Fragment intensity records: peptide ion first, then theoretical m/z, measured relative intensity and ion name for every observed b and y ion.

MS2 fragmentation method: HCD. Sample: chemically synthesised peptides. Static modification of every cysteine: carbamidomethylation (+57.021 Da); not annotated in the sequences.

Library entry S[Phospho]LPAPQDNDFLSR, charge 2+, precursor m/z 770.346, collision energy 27
175.119	4	y1
262.151	5	y2
281.090	2	b2
375.235	2	y3
378.142	7	b3
449.180	2	b4
522.303	5	y4
546.259	91	y9²⁺
581.778	6	y10²⁺
630.304	100	y11²⁺
637.330	1	y5
686.846	3	y12²⁺
751.373	9	y6
866.400	7	y7
994.459	4	y8
1091.512	67	y9
1162.549	22	y10
1259.601	9	y11

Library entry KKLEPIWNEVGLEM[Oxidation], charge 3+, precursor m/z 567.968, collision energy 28
129.102	5	b2²⁺
166.053	100	y1
257.197	2	b2
295.096	22	y2
298.692	2	b5²⁺
355.234	15	b6²⁺
370.281	2	b3
408.180	3	y3
448.274	11	b7²⁺
465.201	11	y4
499.324	13	b4
505.295	7	b8²⁺
564.270	8	y5
569.816	16	b9²⁺
596.377	3	b5
619.351	13	b10²⁺
647.861	30	b11²⁺
693.312	3	y6
704.403	47	b12²⁺
709.461	19	b6
768.925	65	b13²⁺
807.355	3	y7
895.540	5	b7
993.435	3	y8
1009.583	3	b8
1138.625	3	b9
1237.694	2	b10
1294.715	3	b11

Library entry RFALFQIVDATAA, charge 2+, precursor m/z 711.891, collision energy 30
161.092	43	y2
262.140	15	y3
375.214	10	b3
382.216	34	b6²⁺
438.758	92	b7²⁺
488.298	81	b4
545.806	22	b9²⁺
631.848	18	b11²⁺
635.366	39	b5
763.425	100	b6
876.509	92	b7
975.577	55	b8
1090.604	45	b9
1161.641	31	b10
1262.689	26	b11

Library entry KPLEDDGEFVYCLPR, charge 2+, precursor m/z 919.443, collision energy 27
175.119	17	y1
226.155	42	b2
272.172	33	y2
339.239	20	b3
385.256	10	y3
468.282	13	b4
545.286	12	y4
583.309	23	b5
698.336	52	b6
708.350	45	y5
807.418	25	y6
855.396	83	y14²⁺
884.400	23	b8
954.487	42	y7
1083.529	7	y8
1130.536	13	b10
1140.551	100	y9
1255.578	50	y10
1370.604	55	y11
1499.647	65	y12
1566.714	15	b13
1612.731	40	y13
1709.784	50	y14

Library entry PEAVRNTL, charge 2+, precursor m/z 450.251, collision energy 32
132.102	4	y1
227.103	26	b2
233.150	2	y2
277.158	1	b5²⁺
298.140	8	b3
334.180	2	b6²⁺
384.704	5	b7²⁺
503.294	8	y4
553.309	2	b5
602.362	14	y5
667.352	3	b6
673.399	100	y6
768.400	2	b7
802.442	99	y7

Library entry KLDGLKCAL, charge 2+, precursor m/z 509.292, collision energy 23
132.102	7	y1
203.139	16	y2
242.186	20	b2
357.213	25	b3
363.170	19	y3
408.226	17	b7²⁺
443.744	100	b8²⁺
491.265	20	y4
527.319	35	b5
655.414	26	b6
661.370	32	y6
776.397	77	y7
815.444	9	b7
886.482	67	b8
889.481	70	y8

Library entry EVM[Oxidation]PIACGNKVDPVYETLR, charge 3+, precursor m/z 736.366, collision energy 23
376.154	11	b3
439.243	10	y7²⁺
496.756	3	y8²⁺
518.293	2	y4
657.328	1	b6
681.357	7	y5
695.870	5	y12²⁺
775.885	12	y13²⁺
780.425	1	y6
811.404	28	y14²⁺
867.946	3	y15²⁺
877.478	20	y7
916.472	100	y16²⁺
989.990	14	y17²⁺
992.505	9	y8
1091.573	3	y9

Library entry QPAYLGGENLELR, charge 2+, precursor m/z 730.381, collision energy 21
175.119	7	y1
226.119	3	b2
288.203	12	y2
297.156	4	b3
417.246	9	y3
460.219	3	b4
500.775	6	y9²⁺
530.330	3	y4
573.303	5	b5
582.306	10	y10²⁺
617.825	7	y11²⁺
630.325	2	b6
644.373	8	y5
666.351	5	y12²⁺
773.415	4	y6
830.437	17	y7
887.458	100	y8
1000.542	33	y9
1163.605	4	y10
1234.643	4	y11

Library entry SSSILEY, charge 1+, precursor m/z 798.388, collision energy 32
175.071	21	b2
182.081	16	y1
262.103	65	b3
311.124	16	y2
375.187	100	b4
424.208	16	y3
488.271	30	b5
617.314	7	b6

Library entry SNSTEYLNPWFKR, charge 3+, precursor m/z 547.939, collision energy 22
202.082	33	b2
289.114	6	b3
367.211	6	y5²⁺
424.232	5	y6²⁺
450.282	1	y3
480.774	9	y7²⁺
562.306	29	y8²⁺
626.827	46	y9²⁺
677.351	36	y10²⁺
720.867	100	y11²⁺
733.414	7	y5
777.889	5	y12²⁺
847.457	2	y6

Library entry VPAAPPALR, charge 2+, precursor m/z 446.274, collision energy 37
175.119	16	y1
197.128	14	b2
228.650	4	y4²⁺
268.166	10	b3
277.176	24	y5²⁺
288.203	2	y2
339.203	3	b4
359.240	2	y3
396.740	7	y8²⁺
456.293	29	y4
553.346	100	y5
624.383	52	y6
695.420	74	y7
792.473	14	y8

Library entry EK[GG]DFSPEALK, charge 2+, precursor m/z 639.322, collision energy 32
147.113	32	y1
260.197	23	y2
331.234	25	y3
372.188	12	b2
460.277	6	y4
487.215	5	b3
557.329	80	y5
574.801	7	y9²⁺
634.283	1	b4
644.361	61	y6
721.315	2	b5
791.430	42	y7
906.457	100	y8
947.411	2	b7
1018.448	4	b8

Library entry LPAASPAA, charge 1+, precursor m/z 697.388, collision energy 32
211.144	21	b2
258.145	84	y3
345.177	21	y4
353.218	42	b4
440.250	100	b5
584.304	20	y7